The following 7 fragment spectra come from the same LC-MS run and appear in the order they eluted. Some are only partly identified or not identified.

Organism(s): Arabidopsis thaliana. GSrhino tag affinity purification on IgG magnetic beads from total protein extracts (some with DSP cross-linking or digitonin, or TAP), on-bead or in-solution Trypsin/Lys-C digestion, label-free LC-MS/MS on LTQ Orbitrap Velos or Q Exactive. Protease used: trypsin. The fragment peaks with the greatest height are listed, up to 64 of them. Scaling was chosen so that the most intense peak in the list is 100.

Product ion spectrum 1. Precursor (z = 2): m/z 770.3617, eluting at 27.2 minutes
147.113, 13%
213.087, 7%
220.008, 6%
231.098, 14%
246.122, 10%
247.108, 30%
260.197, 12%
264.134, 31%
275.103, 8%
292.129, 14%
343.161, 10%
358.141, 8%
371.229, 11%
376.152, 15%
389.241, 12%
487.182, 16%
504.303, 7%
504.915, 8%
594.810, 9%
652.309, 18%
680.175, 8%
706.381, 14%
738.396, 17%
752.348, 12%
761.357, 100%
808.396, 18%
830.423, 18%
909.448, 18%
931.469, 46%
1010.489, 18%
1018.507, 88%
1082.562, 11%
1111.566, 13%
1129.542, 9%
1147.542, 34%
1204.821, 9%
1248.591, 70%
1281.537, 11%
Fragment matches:
147.113	y1 +K
260.197	y2 +I
389.241	y3 +E
830.423	y8
931.469	y9 +T
1018.507	y10 +S
1147.542	y11 +E
1248.591	y12 +T
292.129	b2 +QY
371.229	y3-H2O
1129.542	y11-H2O
275.103	b2-NH3
376.152	b3-NH3
264.134	a2
761.357	prec-H2O 2+
213.087	int(TE-H2O)
231.098	int(TE)
Putative IDs:
1) QYTESTD[Dehydrated]GSSIEIK [possible]
2) QYTESTDGS[Dehydrated]SIEIK [unlikely]
3) QYTESTDGSS[Dehydrated]IEIK [unlikely]

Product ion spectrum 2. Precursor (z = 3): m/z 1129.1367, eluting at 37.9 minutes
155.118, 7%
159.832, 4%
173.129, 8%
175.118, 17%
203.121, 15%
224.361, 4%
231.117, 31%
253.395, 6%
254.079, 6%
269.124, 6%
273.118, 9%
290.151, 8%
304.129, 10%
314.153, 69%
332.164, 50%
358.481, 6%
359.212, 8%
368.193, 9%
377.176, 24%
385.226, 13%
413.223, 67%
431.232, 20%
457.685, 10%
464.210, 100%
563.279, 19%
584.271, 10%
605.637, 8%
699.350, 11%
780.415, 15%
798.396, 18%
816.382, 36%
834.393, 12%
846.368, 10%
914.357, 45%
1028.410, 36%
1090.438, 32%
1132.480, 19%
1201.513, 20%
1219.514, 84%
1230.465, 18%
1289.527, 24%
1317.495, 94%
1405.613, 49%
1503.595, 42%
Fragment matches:
175.118	y1 +R
377.176	y3 +SD
464.210	y4 +S
563.279	y5 +V
914.357	y8 +PS[Phospho]S
457.685	y8 2+
1028.410	y9 +N
1230.465	y11 +SD
1317.495	y12 +S
1503.595	y14 +SV
231.117	b2 +VM
332.164	b3 +T
431.232	b4 +V
699.350	b7 +PGN
273.118	y2-NH3
816.382	y8-H3PO4
1132.480	y11-H3PO4
1219.514	y12-H3PO4
314.153	b3-H2O
413.223	b4-H2O
203.121	a2
269.124	int(PGN)
368.193	int(VPGN)
584.271	int(PGNVSE)
Putative IDs:
1) VMTVPGNVSEFDEDQAYSVSSDNPS[Phospho]SVSSDR [possible]
2) VMTVPGNVSEFDEDQAYSVSSDNPSS[Phospho]VSSDR [possible]

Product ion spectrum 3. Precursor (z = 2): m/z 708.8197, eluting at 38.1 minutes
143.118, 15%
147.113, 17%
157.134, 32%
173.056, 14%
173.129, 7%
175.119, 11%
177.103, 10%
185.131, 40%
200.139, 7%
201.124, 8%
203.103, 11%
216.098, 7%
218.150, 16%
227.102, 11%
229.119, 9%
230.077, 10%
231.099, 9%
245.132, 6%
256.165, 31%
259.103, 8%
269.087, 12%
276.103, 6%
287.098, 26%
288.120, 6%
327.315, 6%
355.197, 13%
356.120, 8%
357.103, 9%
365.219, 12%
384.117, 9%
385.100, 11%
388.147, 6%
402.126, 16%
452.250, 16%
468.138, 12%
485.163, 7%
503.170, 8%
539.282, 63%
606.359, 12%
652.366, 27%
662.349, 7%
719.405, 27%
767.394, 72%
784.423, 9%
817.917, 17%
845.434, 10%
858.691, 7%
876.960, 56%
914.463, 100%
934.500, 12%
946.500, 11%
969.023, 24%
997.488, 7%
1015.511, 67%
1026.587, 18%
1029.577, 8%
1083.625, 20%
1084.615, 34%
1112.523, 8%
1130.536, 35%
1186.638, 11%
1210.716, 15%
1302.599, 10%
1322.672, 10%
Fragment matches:
147.113	y1 +K
218.150	y2 +A
365.219	y3 +F
452.250	y4 +S
539.282	y5 +S
652.366	y6 +I
767.394	y7 +D
914.463	y8 +F
1015.511	y9 +T
1130.536	y10 +D
173.056	b2 +N[Deamidated]G
287.098	b3 +N
402.126	b4 +D
503.170	b5 +T
200.139	y2-H2O
201.124	y2-NH3
1112.523	y10-H2O
269.087	b3-H2O
384.117	b4-H2O
385.100	b4-NH3
485.163	b5-H2O
259.103	a3
229.119	int(DI)
230.077	int(ND)
388.147	int(GNDT)
Putative IDs:
1) N[Deamidated]GNDTFDISSFAK [confident]

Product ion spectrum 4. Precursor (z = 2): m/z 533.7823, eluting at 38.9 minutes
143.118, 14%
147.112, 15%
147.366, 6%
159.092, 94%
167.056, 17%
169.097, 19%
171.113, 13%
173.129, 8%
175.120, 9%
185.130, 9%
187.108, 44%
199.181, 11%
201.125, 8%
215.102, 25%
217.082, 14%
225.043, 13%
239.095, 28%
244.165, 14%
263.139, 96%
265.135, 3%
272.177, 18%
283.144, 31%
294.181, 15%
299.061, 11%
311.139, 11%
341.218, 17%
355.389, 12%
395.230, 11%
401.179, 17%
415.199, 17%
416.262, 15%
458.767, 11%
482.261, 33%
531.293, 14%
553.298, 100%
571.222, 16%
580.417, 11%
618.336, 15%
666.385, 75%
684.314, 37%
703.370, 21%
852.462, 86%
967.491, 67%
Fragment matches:
147.112	y1 +K
294.181	y2 +F
395.230	y3 +T
482.261	y4 +S
553.298	y5 +A
666.385	y6 +L
852.462	y7 +W
967.491	y8 +D
215.102	b2 +VD
401.179	b3 +W
187.108	a2
185.130	int(LA)
415.199	int(DWL)
159.092	imm. W
Putative IDs:
1) VDWLASTFK [confident]

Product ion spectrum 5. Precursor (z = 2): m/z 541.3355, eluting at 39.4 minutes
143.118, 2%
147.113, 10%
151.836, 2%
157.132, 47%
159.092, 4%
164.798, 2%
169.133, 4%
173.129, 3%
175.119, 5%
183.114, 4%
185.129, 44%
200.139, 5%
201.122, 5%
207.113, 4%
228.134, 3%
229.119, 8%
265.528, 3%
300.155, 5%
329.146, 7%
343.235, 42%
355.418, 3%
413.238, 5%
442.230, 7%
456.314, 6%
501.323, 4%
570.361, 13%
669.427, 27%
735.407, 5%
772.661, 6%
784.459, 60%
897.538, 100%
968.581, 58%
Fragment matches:
147.113	y1 +K
343.235	y3 +PV
456.314	y4 +L
570.361	y5 +N
669.427	y6 +V
784.459	y7 +D
897.538	y8 +L
968.581	y9 +A
185.129	b2 +IA
413.238	b4 +LD
157.132	a2
200.139	int(NL-CO)
201.122	int(LD-CO)
228.134	int(NL)
229.119	int(LD)
300.155	int(ALD)
329.146	int(DVN)
442.230	int(LDVN)
Putative IDs:
1) IALDVNLPVK [confident]

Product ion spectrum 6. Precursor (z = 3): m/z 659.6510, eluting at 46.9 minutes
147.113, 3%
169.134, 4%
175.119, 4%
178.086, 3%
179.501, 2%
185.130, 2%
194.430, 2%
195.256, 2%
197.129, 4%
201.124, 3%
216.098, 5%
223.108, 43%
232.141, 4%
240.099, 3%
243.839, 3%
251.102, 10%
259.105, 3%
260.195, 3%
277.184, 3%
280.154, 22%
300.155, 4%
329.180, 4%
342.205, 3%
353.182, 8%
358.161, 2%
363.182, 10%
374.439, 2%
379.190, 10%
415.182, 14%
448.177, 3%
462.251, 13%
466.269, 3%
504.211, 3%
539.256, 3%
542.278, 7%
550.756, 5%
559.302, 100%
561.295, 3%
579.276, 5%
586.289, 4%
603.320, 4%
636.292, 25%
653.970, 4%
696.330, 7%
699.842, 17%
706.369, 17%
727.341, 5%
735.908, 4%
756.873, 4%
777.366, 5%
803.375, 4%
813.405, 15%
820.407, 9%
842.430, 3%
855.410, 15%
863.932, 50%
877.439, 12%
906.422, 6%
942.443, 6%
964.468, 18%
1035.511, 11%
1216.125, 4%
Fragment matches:
175.119	y1 +R
232.141	y2 +G
363.182	y3 +M
462.251	y4 +V
559.302	y5 +P
280.154	y5 2+
706.369	y6 +F
820.407	y7 +N
877.439	y8 +G
964.468	y9 +S
1035.511	y10 +A
699.842	y13 2+ +LD[Cation:Na]L
813.405	y15 2+ +NL
863.932	y16 2+ +T
251.102	b2 +SY
579.276	b5 +TNL
942.443	b8 +LD[Cation:Na]L
542.278	y5-NH3
803.375	y7-NH3
855.410	y16-NH3 2+
448.177	b4-H2O
223.108	a2
653.970	prec-NH3 3+
169.134	int(PV-CO)
185.130	int(LA)
197.129	int(PV)
216.098	int(TN)
259.105	int(SGN)
329.180	int(TNL)
Putative IDs:
1) SYTNLLDLASGNFPVMGR, carrying a sodium ion in place of a proton (+21.982 Da) at an undetermined site [probable]

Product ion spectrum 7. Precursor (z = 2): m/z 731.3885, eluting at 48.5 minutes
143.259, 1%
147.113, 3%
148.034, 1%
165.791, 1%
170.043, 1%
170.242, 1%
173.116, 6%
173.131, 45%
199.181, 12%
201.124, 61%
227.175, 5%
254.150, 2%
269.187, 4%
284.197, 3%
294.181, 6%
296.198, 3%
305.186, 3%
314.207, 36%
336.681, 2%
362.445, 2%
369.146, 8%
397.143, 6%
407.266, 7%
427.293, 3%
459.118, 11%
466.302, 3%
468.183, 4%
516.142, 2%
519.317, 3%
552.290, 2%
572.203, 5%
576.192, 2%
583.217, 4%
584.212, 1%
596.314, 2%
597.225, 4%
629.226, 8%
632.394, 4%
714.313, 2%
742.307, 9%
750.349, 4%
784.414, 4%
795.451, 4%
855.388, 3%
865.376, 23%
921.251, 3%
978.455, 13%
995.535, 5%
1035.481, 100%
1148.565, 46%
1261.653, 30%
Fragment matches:
147.113	y1 +K
294.181	y2 +F
407.266	y3 +I
750.349	y6 +D[Dehydrated]MD
865.376	y7 +D
978.455	y8 +I
1035.481	y9 +G
1148.565	y10 +L
1261.653	y11 +L
201.124	b2 +TV
314.207	b3 +L
427.293	b4 +L
296.198	b3-H2O
466.302	b5-H2O
173.131	a2
199.181	int(LL-CO)
227.175	int(LL)
284.197	int(LLG)
459.118	int(DD[Dehydrated]MD)
Putative IDs:
1) TVLLGIDD[Dehydrated]MDIFK [possible]
2) TVLLGIDDMD[Dehydrated]IFK [possible]